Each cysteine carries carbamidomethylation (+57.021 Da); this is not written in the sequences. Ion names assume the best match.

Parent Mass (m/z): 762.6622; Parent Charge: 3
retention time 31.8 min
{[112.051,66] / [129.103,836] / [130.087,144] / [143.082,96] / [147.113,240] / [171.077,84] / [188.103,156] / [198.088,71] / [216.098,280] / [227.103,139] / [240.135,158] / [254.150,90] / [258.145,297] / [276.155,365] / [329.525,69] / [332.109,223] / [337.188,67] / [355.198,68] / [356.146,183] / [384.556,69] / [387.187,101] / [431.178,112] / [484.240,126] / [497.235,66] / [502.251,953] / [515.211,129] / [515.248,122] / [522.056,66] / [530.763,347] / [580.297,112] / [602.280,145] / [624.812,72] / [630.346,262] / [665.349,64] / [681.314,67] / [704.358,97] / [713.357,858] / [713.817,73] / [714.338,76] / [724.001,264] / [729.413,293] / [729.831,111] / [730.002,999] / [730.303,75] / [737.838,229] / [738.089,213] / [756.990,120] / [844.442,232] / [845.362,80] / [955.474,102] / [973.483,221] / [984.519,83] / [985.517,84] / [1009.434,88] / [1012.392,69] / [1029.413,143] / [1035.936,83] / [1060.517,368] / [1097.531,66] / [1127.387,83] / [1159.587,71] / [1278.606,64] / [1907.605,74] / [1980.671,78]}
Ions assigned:
ion	m/z
y1	147.113
y2	276.155
y4	502.251
y5	630.346
y6	729.413
y7	844.442
y8	973.483
y9	1060.517
y9++	530.763
y10	1159.587
y10++	580.297
y17++	1035.936
b2	216.098
b5	602.280
b7	845.362
b9	1127.387
y1-H2O	129.103
y1-NH3	130.087
y2-H2O	258.145
y3-H2O	387.187
y4-H2O	484.240
y8-H2O	955.474
y13-H3PO4++	729.831
b2-H2O	198.088
b9-H3PO4	1029.413
b9-H3PO4++	515.211
a2	188.103
prec-H3PO4+++	730.002
prec-NH3+++	756.990
int(PE)	227.103
int(SED)	332.109
int(KPE-H2O)	337.188
int(KPE)	355.198
int(PEE)	356.146
int(DVSE)	431.178
int(EKEQ)	515.248
Proposed peptide: NTEKEQDS(ph)DVSEDVKPEEK, 0.99
Mods: phosphorylation on S8 | Cleavages seen: 12 of 18 | Species: Mus musculus | Measured neutral mass: 2284.965 Da

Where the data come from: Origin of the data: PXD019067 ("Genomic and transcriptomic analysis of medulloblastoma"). Organism of origin: Mus musculus. Recorded for this sample: material: cerebellar neural progenitor cells (primary culture); extract: phosphopeptides. For digestion, trypsin was used. The instrument used was LTQ Orbitrap Elite.